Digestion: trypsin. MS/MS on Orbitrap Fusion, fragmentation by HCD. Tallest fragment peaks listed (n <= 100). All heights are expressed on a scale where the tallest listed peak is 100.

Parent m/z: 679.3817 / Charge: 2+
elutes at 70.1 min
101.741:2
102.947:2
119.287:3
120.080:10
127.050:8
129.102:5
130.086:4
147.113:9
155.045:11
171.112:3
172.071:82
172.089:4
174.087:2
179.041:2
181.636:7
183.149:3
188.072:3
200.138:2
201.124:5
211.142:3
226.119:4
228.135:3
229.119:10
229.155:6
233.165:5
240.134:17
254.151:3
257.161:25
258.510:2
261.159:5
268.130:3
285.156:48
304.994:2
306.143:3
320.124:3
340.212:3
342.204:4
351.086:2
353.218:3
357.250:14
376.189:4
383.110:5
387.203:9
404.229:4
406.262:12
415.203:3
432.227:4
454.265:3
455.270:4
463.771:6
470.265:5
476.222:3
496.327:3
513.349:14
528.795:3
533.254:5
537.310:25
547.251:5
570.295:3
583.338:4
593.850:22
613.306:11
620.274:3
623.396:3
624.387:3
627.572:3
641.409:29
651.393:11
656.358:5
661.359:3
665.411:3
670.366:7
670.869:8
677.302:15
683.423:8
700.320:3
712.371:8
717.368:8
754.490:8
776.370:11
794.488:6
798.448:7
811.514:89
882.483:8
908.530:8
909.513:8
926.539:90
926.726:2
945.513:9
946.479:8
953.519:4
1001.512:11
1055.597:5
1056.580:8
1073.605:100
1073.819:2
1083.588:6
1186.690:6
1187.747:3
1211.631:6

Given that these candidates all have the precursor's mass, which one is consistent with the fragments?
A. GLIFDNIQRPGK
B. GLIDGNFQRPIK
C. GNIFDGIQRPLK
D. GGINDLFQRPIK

C; GNIFDGIQRPLK.

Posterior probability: 99%
Ion assignments: 120.080 (imm(F)); 129.102 (y1-H2O); 130.086 (y1-NH3); 147.113 (y1); 155.045 (b2-NH3); 171.112 (internal GI); 172.071 (b2); 183.149 (internal PL-CO); 200.138 (internal NI-CO); 211.142 (internal PL); 228.135 (internal NI); 233.165 (internal IF-CO); 257.161 (a3); 261.159 (internal IF); 268.130 (b3-NH3); 285.156 (b3); 320.124 (internal FDG); 357.250 (y3); 376.189 (internal IFD); 404.229 (a4); 406.262 (y7²⁺); 415.203 (b4-NH3); 432.227 (b4); 455.270 (y8-NH3²⁺); 463.771 (y8²⁺); 496.327 (y4-NH3); 513.349 (y4); 528.795 (y9-NH3²⁺); 537.310 (y9²⁺); 547.251 (b5); 593.850 (y10²⁺); 624.387 (y5-NH3); 641.409 (y5); 670.366 (precursor-H2O²⁺); 670.869 (precursor-NH3²⁺); 700.320 (b7-NH3); 717.368 (b7); 754.490 (y6); 794.488 (y7-NH3); 811.514 (y7); 908.530 (y8-H2O); 909.513 (y8-NH3); 926.539 (y8); 1001.512 (b9); 1055.597 (y9-H2O); 1056.580 (y9-NH3); 1073.605 (y9); 1186.690 (y10); 1211.631 (b11)